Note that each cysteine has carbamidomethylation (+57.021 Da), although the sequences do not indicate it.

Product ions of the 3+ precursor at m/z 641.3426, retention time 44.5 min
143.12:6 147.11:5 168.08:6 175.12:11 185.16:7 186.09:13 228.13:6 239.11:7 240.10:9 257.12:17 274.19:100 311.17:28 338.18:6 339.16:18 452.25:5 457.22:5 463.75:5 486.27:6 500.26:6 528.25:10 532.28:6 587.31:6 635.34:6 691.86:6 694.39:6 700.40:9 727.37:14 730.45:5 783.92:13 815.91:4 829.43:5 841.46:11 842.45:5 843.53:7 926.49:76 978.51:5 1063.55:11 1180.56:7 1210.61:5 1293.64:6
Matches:
* QGAVLATAFHPELTPDVR (0.99)
Modifications: none
Chemical formula: C86H136N24O26
Calculated monoisotopic mass: 1921.0058 Da
Precursor mass error: +0.1 ppm
Protein match: Pyridoxal 5'-phosphate synthase subunit PdxT (pdxT, A0A9R0P0C1)
Protein's organism: Amycolatopsis mediterranei
Neutral mass: 1921.006 Da
Order taken from the database: Q1-G2, T7-A8, P15-D16
Matched peaks:
  175.12 y1+
  274.19 y2+
  486.27 y4+
  587.31 y5+
  700.40 y6+
  829.43 y7+
  926.49 y8+
  463.75 y8++
  1063.55 y9+
  532.28 y9++
  1210.61 y10+
  691.86 y12++
  727.37 y13++
  783.92 y14++
  186.09 b2+
  257.12 b3+
  168.08 b2-H2O+
  239.11 b3-H2O+
  240.10 b3-NH3+
  338.18 b4-H2O+
  339.16 b4-NH3+
  452.25 b5-NH3+
  694.39 b8-H2O+
  841.46 b9-H2O+
  842.45 b9-NH3+
  978.51 b10-H2O+
  815.91 b16-H2O++
  635.34 precursor-H2O+++
  228.13 int GAV
  457.22 int TAFH

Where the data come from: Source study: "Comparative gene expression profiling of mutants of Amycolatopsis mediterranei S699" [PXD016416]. Origin (species): Amycolatopsis mediterranei S699. The sample: material: cells. Proteins were subjected to digestion with trypsin. Instrument | Q Exactive.